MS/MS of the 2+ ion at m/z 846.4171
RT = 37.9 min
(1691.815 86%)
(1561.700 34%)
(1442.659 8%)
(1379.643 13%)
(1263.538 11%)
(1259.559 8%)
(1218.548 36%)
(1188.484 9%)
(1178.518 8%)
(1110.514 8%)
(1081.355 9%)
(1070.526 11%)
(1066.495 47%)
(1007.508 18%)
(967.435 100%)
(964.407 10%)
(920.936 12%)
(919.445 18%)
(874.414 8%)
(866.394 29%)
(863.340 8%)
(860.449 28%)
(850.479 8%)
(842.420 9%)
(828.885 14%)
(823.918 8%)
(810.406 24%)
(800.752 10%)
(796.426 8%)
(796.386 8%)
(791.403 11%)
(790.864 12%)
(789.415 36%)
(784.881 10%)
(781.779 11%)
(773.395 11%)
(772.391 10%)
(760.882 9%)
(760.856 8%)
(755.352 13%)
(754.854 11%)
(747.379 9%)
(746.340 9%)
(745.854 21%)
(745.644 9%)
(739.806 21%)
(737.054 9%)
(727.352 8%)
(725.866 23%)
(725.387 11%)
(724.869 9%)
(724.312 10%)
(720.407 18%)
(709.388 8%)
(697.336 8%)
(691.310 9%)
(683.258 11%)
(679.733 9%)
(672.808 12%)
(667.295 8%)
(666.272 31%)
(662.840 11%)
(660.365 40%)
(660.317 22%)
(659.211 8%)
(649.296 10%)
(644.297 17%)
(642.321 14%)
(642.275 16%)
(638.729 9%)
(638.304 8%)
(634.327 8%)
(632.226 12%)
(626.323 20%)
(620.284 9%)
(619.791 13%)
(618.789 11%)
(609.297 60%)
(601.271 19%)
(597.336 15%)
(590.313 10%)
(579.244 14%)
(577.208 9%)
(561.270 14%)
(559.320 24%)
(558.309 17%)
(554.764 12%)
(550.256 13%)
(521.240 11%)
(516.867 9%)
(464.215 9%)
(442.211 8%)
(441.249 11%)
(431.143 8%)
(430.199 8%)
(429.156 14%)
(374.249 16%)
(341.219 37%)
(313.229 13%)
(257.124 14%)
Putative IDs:
1. LAQQNAVTSLSEEC[+71.0371]K (99%)
Modifications: propionamide on C14; Formula: C69H118N20O27S; Bond coverage: 7 of 14; Protein: Protein-tyrosine kinase 2-beta (PTK2B, Q14289); Protein positions: 959-973; Organism: Homo sapiens; Order taken from the database: L1-Q3, N5-A6, S9-L10, E12-K15
Fragment assignments:
441.249,b4
579.244,y4
609.297,b6-NH3
626.323,b6
666.272,y5
725.387,b7
745.854,y13-NH3²⁺
866.394,y7
967.435,y8
1066.495,y9
1379.643,y12
1561.700,y14-NH3
1691.815,prec

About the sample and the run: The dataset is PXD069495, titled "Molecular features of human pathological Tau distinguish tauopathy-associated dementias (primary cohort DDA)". The sample was sourced from Homo sapiens. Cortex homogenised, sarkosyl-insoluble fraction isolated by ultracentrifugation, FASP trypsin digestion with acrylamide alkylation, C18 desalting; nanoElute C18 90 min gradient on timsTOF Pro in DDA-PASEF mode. Proteolysis was carried out with trypsin. Instrument for these spectra: timsTOF Pro.